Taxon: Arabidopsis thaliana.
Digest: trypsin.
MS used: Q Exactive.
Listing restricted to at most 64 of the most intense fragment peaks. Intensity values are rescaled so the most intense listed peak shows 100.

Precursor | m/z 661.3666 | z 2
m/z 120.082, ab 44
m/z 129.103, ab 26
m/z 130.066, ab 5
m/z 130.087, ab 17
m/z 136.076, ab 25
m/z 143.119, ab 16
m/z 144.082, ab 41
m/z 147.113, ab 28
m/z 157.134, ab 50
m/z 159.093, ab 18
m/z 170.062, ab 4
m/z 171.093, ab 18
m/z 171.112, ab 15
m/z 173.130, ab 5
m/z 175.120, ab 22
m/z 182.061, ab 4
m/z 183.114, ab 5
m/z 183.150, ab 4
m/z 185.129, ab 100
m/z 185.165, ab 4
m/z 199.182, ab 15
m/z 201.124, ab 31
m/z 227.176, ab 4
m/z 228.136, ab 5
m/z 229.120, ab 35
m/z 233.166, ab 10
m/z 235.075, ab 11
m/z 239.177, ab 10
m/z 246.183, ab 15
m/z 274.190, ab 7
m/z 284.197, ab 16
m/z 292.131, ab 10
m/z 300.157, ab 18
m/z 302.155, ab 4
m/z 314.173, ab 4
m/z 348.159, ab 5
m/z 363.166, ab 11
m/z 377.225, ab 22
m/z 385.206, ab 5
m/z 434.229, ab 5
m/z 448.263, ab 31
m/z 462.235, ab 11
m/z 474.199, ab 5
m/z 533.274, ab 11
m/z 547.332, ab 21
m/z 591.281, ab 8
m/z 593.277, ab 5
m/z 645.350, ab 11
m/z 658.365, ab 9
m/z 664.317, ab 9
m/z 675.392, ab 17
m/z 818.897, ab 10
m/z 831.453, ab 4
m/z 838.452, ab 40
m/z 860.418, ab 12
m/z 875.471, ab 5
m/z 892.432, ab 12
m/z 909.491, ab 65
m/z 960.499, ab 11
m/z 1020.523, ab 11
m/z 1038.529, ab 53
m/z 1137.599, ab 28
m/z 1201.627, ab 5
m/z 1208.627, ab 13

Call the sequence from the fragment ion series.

The neutral mass calculated from the precursor m/z 661.3666 and charge 2+ is 1320.719 Da.

With water plus a proton (19.018) as the starting point, the y ladder from the C-terminus reads:
y1 147.113: +128.095 = K
y2 246.183: +99.070 = V
y3 377.225: +131.042 = M
y4 448.263: +71.038 = A
y5 547.332: +99.069 = V
y6 675.392: +128.060 = Q
y7 838.452: +163.060 = Y
y8 909.491: +71.039 = A
y9 1038.529: +129.038 = E
y10 1137.599: +99.070 = V
y11 1208.627: +71.028 = A
The gap from the last y ion to the whole peptide (MH+) is 113.10, which corresponds to L/I

b ladder from the N-terminus, baseline proton = 1.007:
b2 185.129: +184.122 = a gap, perhaps A + L/I
b3 284.197: +99.068 = V

The sequence assigned to this spectrum is LAVEAYQVAMVK, and its computed mass is 1320.711 Da. Caveat: nothing in these steps tells L from I.

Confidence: 99%
Fragment matches: 147.11 is y1, 246.18 is y2, 377.23 is y3, 448.26 is y4, 547.33 is y5, 675.39 is y6, 838.45 is y7, 909.49 is y8, 1038.53 is y9, 1137.60 is y10, 1208.63 is y11, 185.13 is b2, 284.20 is b3, 129.10 is y1-18, 130.09 is y1-17, 658.37 is y6-17, 1020.52 is y9-18, 157.13 is a2, 143.12 is int. AV-28, 171.11 is int. AV, 201.12 is int. VE-28, 228.14 is int. QV, 229.12 is int. VE, 292.13 is int. YQ, 300.16 is int. AVE, 302.16 is int. VAM, 363.17 is int. AYQ, 462.24 is int. AYQV, 136.08 is immonium Y